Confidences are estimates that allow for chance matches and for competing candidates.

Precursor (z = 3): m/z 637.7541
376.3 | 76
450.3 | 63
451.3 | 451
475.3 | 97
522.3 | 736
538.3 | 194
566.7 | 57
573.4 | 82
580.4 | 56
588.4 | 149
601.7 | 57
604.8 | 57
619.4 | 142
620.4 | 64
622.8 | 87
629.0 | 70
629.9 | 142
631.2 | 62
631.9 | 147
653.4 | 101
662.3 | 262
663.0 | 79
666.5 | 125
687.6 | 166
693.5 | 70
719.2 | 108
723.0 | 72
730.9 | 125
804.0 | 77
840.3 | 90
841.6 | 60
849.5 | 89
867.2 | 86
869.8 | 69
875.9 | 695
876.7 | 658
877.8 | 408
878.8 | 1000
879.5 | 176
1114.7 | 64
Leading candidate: [+304.2071]-AVLPTK[+304.2071]LEK[+304.2071]
Certainty: 0.99
Modified residues: a TMTpro tag on the N-terminus, a TMTpro tag on K6 and a TMTpro tag on K9
Monoisotopic mass: 1910.2386 Da
Share of listed intensity explained: 23%
Bond coverage: 6 of 8
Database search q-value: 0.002
Protein: Protein piccolo (PCLO, Q9Y6V0)
Location: 1043-1051
Order taken from the database: P4-K6
Fragment ions:
  451.3 y1
  580.4 y2
  693.5 y3
  662.3 y6²⁺
  719.2 y7²⁺
  376.3 b1
  475.3 b2
  588.4 b3
  666.5 b7²⁺
  730.9 b8²⁺
  631.9 p-H2O³⁺

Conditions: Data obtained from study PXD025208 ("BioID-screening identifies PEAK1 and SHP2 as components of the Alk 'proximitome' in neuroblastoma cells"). Sample from Homo sapiens. Recorded for this sample: strain: neuroblastoma cell line expressing inducible ALK-BirA*; material: cells; extract: streptavidin pull-down of biotinylated proteins. Proteolysis was carried out with trypsin. The peptide ions were fragmented by CID; the mass spectrometer was Orbitrap Fusion Lumos. Fragment m/z values are accurate only to about 0.5.